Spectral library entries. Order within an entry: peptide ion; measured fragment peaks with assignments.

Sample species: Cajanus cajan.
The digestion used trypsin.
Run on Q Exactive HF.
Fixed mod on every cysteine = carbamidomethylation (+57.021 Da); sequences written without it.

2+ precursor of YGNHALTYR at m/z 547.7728
623.3519|100% y5
175.1189|85% y1
222.4292|80%
552.3137|49% y4
136.0757|47% imm Y
529.3074|41%
380.7080|34% y6++
245.1237|31%
760.4068|31% y6
158.0923|30% y1-NH3
316.1614|28%
439.2293|26% y3
503.2939|19%
539.2592|18% p-NH3++
417.2090|17%
444.1996|17%
268.1652|16%
302.5529|16%
209.1028|16% internal-HA
321.1548|15% y2-NH3
197.1282|10% internal-LT-H2O
215.1389|10% internal-LT
530.2941|9%
420.7039|9%
221.0921|9% b2
543.2307|9% b5
874.4603|8% y7
931.4789|7% y8
338.1819|7% y2
147.1130|7%
292.1041|7%
187.1441|7% internal-LT-CO
333.1866|6%
411.6968|6%
228.1137|6%
159.0759|6%
457.7270|6% y8-NH3++
515.2361|6% a5
304.1599|5%
237.1226|5%
Assignment confidence: firm

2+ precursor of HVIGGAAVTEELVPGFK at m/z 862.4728
448.2551|100% y4
209.1396|86% a2
237.1348|66% b2
136.0758|35%
332.2074|34% b3-H2O
1064.5386|26% b11
828.4114|21%
360.2348|21%
1487.8036|21% y15
1177.6183|19% b12
1276.6846|19% b13
155.0816|18% internal-PG
164.1183|15%
705.4042|15% b8
1482.7415|9%
175.1191|9%
1374.7386|8% y14
350.2205|8% b3
606.3387|8% b7
294.1809|8% y2
1206.5958|7%
302.1505|7% internal-PGF
237.1227|7%
1080.6016|7%
147.1128|7% y1
927.4792|7%
459.2464|6% b10-H2O++
677.4108|5% a8
1040.5544|5%
171.1130|5% internal-IG
130.0863|5% y1-NH3
Assignment confidence: firm

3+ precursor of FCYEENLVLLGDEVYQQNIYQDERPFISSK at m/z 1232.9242
963.5233|100% y8
1369.6722|73% y11
308.1068|70% b2
165.1023|63%
1322.1632|58%
1596.7958|48% y13
136.0756|48% imm Y
1208.5753|45% y20++
1265.6177|37% y21++ isotope
1078.5480|36% y9
1008.9936|36%
2016.9789|36%
2417.1309|29%
321.1755|28% y3
1123.0508|28% y18++ isotope
302.5802|26%
1852.9220|24% y15
293.1125|18% internal-YE
1122.5464|16% y18++
453.1429|16% internal-CYE
956.3808|16% b7
1724.8514|15% y14
600.2111|14% b4
1206.6116|14% y10
291.0796|14%
834.4829|14% y7
1482.7618|14% y12
826.2684|13% b6-NH3
327.2030|13% internal-NLV
1265.1178|13% y21++
401.1662|13% internal-GDEV
302.0979|13% internal-GDE
939.3563|12% b7-NH3
678.3820|12% y6
324.1008|12% internal-CY
729.2531|11% b5
1256.6107|11% y21-NH3++
2116.0571|11%
2015.9918|11% y16
380.1596|10%
Assignment confidence: firm